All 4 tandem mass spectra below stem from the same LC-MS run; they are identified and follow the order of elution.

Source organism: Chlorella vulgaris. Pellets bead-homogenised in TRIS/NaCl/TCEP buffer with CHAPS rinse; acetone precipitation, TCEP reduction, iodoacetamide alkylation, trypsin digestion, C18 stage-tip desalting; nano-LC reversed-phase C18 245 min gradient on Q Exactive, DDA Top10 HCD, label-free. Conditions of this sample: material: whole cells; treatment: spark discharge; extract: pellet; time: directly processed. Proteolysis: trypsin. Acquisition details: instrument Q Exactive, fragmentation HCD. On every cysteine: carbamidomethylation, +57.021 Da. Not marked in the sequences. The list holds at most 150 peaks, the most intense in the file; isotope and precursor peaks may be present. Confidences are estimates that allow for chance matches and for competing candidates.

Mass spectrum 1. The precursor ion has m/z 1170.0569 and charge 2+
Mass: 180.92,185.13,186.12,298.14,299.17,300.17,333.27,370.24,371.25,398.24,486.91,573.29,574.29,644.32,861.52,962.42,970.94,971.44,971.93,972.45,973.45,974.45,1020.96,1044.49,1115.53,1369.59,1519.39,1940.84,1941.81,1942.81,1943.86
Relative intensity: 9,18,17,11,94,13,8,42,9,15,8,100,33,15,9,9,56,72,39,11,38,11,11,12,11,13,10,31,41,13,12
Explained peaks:
- y(5), 573.29
- y(6) +A, 644.32
- y(11), 973.45
- y(12) +A, 1044.49
- y(13) +A, 1115.53
- y(26), 1940.84
- y(26)++, 970.94
- b(2) +LA, 185.13
- b(3) +N, 299.17
- b(4) +V, 398.24
- y(26)-NH3++, 962.42
- a(4), 370.24
- int(PAE), 298.14
- b(3) isotope, 300.17
- a(4) isotope, 371.25
- y(5) isotope, 574.29
- y(26)++ isotope, 971.44
- y(11) isotope, 974.45
Proposed peptide: LANVPSGGGGGGGGGGAAASGGGAAPAEEK with an M+1 precursor
Reliability: probable, 90%
Monoisotopic mass: 2337.0945 Da | Cleavages seen: 8 of 29 | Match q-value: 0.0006 | Protein: 60S acidic ribosomal protein P2 (D9Q98_003054, A0A9D4TUK1)

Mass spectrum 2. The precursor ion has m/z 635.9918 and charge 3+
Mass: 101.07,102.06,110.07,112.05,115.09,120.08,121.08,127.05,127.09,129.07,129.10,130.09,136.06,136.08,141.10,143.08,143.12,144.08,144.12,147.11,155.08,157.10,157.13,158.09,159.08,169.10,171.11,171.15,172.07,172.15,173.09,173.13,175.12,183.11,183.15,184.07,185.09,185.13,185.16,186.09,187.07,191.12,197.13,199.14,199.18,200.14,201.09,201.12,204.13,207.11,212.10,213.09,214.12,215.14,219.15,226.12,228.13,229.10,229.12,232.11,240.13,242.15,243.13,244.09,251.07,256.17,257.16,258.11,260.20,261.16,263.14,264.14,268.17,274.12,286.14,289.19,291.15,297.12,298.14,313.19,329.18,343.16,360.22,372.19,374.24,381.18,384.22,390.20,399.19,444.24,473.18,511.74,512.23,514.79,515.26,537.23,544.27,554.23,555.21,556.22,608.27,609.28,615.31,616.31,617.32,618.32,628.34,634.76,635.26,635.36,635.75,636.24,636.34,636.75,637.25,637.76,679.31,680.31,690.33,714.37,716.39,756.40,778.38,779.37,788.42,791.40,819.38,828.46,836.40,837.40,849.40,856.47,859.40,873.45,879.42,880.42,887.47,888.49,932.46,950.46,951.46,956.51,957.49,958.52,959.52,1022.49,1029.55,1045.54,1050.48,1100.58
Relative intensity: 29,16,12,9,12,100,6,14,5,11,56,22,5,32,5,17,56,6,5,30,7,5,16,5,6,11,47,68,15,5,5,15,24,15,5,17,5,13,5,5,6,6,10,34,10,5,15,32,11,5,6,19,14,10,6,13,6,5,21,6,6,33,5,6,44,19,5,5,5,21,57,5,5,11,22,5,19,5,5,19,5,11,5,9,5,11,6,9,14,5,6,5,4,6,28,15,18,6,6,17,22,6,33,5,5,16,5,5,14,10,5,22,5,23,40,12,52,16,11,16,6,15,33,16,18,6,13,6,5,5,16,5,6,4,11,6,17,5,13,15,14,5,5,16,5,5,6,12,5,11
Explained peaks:
- y(1) +K, 147.11
- y(2) +G, 204.13
- y(3) +G, 261.16
- y(4) +E, 390.20
- y(5) +M(+15.99), 537.23
- y(6) +A, 608.27
- y(7) +A, 679.31
- y(8) +V, 778.38
- y(11) +NSA, 1050.48
- b(2) +VV, 199.14
- b(3) +G, 256.17
- b(9), 856.47
- y(1)-H2O, 129.10
- y(1)-NH3, 130.09
- y(4)-H2O, 372.19
- y(6)-CH4SO, 544.27
- y(7)-CH4SO, 615.31
- y(8)-CH4SO, 714.37
- y(8)-NH3++, 381.18
- a(2), 171.15
- int(AVA), 242.15
- int(EGG), 244.09
- int(GID), 286.14
- int(AVAA), 313.19
- int(SAVA), 329.18
- immonium E, 102.06
- a(2) isotope, 172.15
- y(7)-CH4SO isotope, 616.31
- y(7) isotope, 680.31
- y(8) isotope, 779.37
Proposed peptide: VVGIDLGTTNSAVAAM(+15.99)EGGK
Reliability: secure, 99%
Monoisotopic mass: 1904.9513 Da | Cleavages seen: 11 of 19 | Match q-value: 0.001 | Protein: Uncharacterized protein (D9Q98_000331, A0A9D4TXZ2)

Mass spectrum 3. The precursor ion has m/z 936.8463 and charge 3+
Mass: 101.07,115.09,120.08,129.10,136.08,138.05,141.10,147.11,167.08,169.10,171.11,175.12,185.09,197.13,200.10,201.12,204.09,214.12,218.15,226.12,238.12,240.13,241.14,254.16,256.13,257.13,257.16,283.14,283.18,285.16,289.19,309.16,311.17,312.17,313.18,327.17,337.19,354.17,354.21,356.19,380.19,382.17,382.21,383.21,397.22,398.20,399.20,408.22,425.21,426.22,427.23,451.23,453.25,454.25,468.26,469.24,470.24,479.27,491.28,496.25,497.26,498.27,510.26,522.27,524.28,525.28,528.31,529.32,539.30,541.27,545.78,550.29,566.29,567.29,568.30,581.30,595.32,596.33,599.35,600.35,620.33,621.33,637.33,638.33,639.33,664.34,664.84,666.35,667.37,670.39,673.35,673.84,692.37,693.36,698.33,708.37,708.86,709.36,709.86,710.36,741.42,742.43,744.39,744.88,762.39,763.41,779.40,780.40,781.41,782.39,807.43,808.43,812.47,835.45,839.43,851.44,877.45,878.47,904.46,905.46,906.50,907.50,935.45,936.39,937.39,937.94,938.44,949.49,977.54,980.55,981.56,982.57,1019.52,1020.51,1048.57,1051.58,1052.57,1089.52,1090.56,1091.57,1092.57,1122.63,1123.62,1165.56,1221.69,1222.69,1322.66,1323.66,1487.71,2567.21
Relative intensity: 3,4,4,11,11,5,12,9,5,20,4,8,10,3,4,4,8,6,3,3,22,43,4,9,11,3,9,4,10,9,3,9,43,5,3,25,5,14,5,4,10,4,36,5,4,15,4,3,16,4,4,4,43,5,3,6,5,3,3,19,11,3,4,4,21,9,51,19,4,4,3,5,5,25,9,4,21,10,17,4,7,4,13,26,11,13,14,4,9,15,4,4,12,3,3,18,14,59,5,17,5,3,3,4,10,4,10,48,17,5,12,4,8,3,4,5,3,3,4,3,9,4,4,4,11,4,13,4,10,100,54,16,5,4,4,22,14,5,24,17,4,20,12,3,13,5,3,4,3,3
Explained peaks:
- y(1) +K, 147.11
- y(2) +A, 218.15
- y(3) +A, 289.19
- y(6) +PAA, 528.31
- y(7) +A, 599.35
- y(8) +A, 670.39
- y(9) +A, 741.42
- y(10) +A, 812.47
- y(12) +PA, 980.55
- y(13) +A, 1051.58
- y(14) +A, 1122.63
- y(15) +V, 1221.69
- b(4), 283.14
- b(5) +A, 354.17
- b(7) +AA, 496.25
- b(8) +A, 567.29
- b(9) +A, 638.33
- b(10) +A, 709.36
- b(11) +A, 780.40
- b(12) +P, 877.45
- b(14) +AA, 1019.52
- b(15) +A, 1090.56
- y(1)-H2O, 129.10
- y(2)-NH3, 201.12
- b(11)-H2O, 762.39
- a(7), 468.26
- a(8), 539.30
- int(AP-CO), 141.10
- int(PS-H2O), 167.08
- int(AP), 169.10
- int(AV), 171.11
- int(PS), 185.09
- int(AAA), 214.12
- int(GAP), 226.12
- int(APS-H2O), 238.12
- int(APA), 240.13
- int(APS), 256.13
- int(AAAA), 285.16
- int(APAA), 311.17
- int(AAAV), 313.18
- int(AAPS), 327.17
- int(PAAAA), 382.21
- int(PSAAA), 398.20
- int(PAAAP), 408.22
- int(PAAAAA), 453.25
- int(APA) isotope, 241.14
- int(APAA) isotope, 312.17
- int(PAAAA) isotope, 383.21
- int(PSAAA) isotope, 399.20
- int(PAAAAA) isotope, 454.25
- y(6) isotope, 529.32
- b(8) isotope, 568.30
- y(7) isotope, 600.35
- b(9) isotope, 639.33
- b(10) isotope, 710.36
- y(9) isotope, 742.43
- b(11) isotope, 781.41
- y(12) isotope, 981.56
- y(12) 2nd isotope, 982.57
- b(15) isotope, 1091.57
- b(15) 2nd isotope, 1092.57
- y(15) isotope, 1222.69
Proposed peptide: GGAPAAAAAAAPAAAPSAAAVVAAPAAAAAPAAAAK with an M+1 precursor
Reliability: secure, 99%
Monoisotopic mass: 2806.5090 Da | Cleavages seen: 22 of 35 | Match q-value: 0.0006 | Protein: Dihydrolipoamide acetyltransferase component of pyruvate dehydrogenase complex (D9Q98_007147, A0A9D4TJK7)

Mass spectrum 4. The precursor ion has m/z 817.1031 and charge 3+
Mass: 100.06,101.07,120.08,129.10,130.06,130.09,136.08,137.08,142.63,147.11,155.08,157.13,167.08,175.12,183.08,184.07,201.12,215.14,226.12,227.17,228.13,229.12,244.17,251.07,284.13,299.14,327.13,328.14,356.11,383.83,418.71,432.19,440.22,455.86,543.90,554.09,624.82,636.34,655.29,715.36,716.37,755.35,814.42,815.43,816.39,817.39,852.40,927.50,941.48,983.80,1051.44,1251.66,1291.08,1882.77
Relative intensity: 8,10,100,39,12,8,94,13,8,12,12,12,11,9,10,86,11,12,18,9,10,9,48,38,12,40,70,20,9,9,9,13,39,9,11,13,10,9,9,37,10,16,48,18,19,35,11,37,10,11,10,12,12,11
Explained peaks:
- y(1) +K, 147.11
- y(2) +P, 244.17
- y(6), 715.36
- y(7) +V, 814.42
- y(8) +L, 927.50
- b(2) +YY, 327.13
- b(3) +I, 440.22
- b(7), 852.40
- y(1)-H2O, 129.10
- y(1)-NH3, 130.09
- a(2), 299.14
- int(SL), 201.12
- int(TL), 215.14
- int(QP), 226.12
- int(IL), 227.17
- int(LN), 228.13
- int(LD), 229.12
- immonium Q, 101.07
- immonium Y, 136.08
- immonium Y isotope, 137.08
- b(2) isotope, 328.14
- y(6) isotope, 716.37
- y(7) isotope, 815.43
Proposed peptide: YYILPDSLNLDTLLVDLDQPK with an M+1 precursor
Reliability: probable, 90%
Monoisotopic mass: 2447.2836 Da | Cleavages seen: 8 of 20 | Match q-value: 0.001 | Protein: Small nuclear ribonucleoprotein Sm D1 (D9Q98_003607, A0A9D4YYY6)